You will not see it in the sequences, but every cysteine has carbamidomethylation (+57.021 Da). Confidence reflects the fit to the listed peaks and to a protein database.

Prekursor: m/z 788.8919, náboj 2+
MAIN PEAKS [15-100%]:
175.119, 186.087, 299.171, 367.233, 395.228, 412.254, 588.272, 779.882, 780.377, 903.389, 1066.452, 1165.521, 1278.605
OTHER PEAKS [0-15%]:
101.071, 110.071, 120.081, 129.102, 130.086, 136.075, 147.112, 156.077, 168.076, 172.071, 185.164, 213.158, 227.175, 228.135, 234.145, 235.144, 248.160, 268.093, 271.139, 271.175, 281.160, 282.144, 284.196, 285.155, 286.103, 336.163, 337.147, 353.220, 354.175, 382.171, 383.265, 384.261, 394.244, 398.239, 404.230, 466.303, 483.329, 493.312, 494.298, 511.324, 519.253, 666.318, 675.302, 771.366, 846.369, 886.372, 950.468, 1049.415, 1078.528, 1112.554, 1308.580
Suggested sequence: QGLLVYGGNSPSNDR [confident]
Modified residues: none; Precursor error: +3.2 ppm; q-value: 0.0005
Assignments: 101.071: a(1); 136.075: Imm-Y; 168.076: b(2)-H2O; 172.071: internal GN; 175.119: y(1); 185.164: internal LV-CO; 186.087: b(2); 213.158: internal LV; 227.175: internal LL; 271.175: a(3); 281.160: b(3)-H2O; 282.144: b(3)-NH3; 284.196: internal GLL; 299.171: b(3); 383.265: internal GLLV; 384.261: a(4); 394.244: b(4)-H2O; 395.228: b(4)-NH3; 412.254: b(4); 483.329: a(5); 493.312: b(5)-H2O; 494.298: b(5)-NH3; 511.324: b(5); 588.272: y(5); 675.302: y(6); 779.882: prec-H2O++; 780.377: prec-NH3++; 846.369: y(8); 903.389: y(9); 1066.452: y(10); 1165.521: y(11); 1278.605: y(12)

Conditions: The sample comes from Arabidopsis thaliana. Sample details: material: anthers; time: flower stage 12-15; genotype: QQS overexpression (35S:QQS-Flag); extract: anti-FLAG immunoprecipitation. Digest: trypsin. These are HCD spectra acquired on LTQ.